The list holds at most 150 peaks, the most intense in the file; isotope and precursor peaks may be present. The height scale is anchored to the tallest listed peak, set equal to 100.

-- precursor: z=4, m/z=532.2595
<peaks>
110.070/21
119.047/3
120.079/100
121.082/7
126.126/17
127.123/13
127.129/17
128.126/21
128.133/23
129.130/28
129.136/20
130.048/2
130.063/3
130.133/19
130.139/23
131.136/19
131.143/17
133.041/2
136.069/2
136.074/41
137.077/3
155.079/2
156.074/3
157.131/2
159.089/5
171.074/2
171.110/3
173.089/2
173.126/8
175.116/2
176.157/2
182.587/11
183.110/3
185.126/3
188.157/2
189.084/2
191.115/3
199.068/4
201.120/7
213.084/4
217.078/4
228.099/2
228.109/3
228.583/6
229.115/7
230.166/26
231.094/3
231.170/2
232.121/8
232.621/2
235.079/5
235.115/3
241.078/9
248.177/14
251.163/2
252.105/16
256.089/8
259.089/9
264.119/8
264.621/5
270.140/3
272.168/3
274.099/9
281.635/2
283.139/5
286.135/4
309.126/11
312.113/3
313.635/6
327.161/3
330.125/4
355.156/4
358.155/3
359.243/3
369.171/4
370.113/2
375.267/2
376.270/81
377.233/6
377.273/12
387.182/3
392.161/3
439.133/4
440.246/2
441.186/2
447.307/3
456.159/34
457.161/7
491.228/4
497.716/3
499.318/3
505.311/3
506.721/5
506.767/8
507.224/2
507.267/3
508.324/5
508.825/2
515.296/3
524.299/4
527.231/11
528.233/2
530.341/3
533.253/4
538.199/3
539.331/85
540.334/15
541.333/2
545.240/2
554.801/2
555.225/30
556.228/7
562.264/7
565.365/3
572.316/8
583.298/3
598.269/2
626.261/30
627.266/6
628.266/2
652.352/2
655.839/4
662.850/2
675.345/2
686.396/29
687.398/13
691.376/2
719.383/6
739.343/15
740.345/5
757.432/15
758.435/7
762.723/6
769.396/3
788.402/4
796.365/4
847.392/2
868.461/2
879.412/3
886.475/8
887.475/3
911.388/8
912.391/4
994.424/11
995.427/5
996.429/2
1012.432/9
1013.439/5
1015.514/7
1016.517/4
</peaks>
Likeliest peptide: NHGM[Oxidation]VALGDTVEEAFYK[TMT6plex] (99%)
Share of listed intensity explained: 83%
Bonds covered: 15 of 16
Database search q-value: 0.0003
Source protein: Beta-adducin (Add2, Q9QYB8)
Taxon: Mus musculus
Precursor neutral mass: 2125.009 Da
Order not shown by the fragments: N1-H2
Explained peaks: 376.270 = y1 +K[TMT6plex], 539.331 = y2 +Y, 686.396 = y3 +F, 757.432 = y4 +A, 886.475 = y5 +E, 1015.514 = y6 +E, 252.105 = b2 +NH, 309.126 = b3 +G, 456.159 = b4 +M[Oxidation], 228.583 = b4++, 555.225 = b5 +V, 626.261 = b6 +A, 313.635 = b6++, 739.343 = b7 +L, 796.365 = b8 +G, 911.388 = b9 +D, 1012.432 = b10 +T, 506.721 = b10++, 359.243 = y1-NH3, 868.461 = y5-H2O, 235.079 = b2-NH3, 392.161 = b4-CH4SO, 439.133 = b4-NH3, 491.228 = b5-CH4SO, 538.199 = b5-NH3, 562.264 = b6-CH4SO, 675.345 = b7-CH4SO, 847.392 = b9-CH4SO, 994.424 = b10-H2O, 497.716 = b10-H2O++, 527.231 = a5, 598.269 = a6, 157.131 = int AL-CO, 171.110 = int VA, 173.126 = int TV-CO, 183.110 = int TV-H2O, 185.126 = int AL, 189.084 = int DT-CO, 199.068 = int DT-H2O, 201.120 = int TV, 217.078 = int DT, 229.115 = int VE, 231.094 = int EE-CO, 241.078 = int EE-H2O, 256.089 = int GDT-H2O, 259.089 = int EE, 274.099 = int GDT, 286.135 = int LGD, 312.113 = int EEA-H2O, 330.125 = int EEA, 358.155 = int VEE, 387.182 = int LGDT, 441.186 = int HGM[Oxidation]V, 110.070 = Imm-H, 120.079 = Imm-F, 136.074 = Imm-Y, 230.166 = tag ion, 126.126 = tag reporter, 127.123 = tag reporter, 127.129 = tag reporter, 128.126 = tag reporter, 128.133 = tag reporter, 129.130 = tag reporter, 129.136 = tag reporter, 130.133 = tag reporter, 130.139 = tag reporter, 131.136 = tag reporter, 131.143 = tag reporter, 121.082 = Imm-F 13C, 137.077 = Imm-Y 13C, 231.170 = tag ion 13C, 377.273 = y1 13C, 457.161 = b4 13C, 507.224 = b10++ 13C, 528.233 = a5 13C, 540.334 = y2 13C, 541.333 = y2 13C2, 556.228 = b5 13C, 627.266 = b6 13C, 628.266 = b6 13C2, 687.398 = y3 13C, 740.345 = b7 13C, 758.435 = y4 13C, 887.475 = y5 13C, 912.391 = b9 13C, 995.427 = b10-H2O 13C, 996.429 = b10-H2O 13C2, 1013.439 = b10 13C, 1016.517 = y6 13C

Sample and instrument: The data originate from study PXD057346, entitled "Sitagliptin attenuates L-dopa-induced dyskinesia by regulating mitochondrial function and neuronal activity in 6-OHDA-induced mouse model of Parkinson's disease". The sample was obtained from Mus musculus. Sample details: run type: fraction series; material: striatum; mixed conditions: vehicle + L-dopa and sitagliptin + L-dopa; fraction: fraction 09. Protease for the digest: trypsin. Note that the data were acquired on Orbitrap Exploris 240 with HCD fragmentation.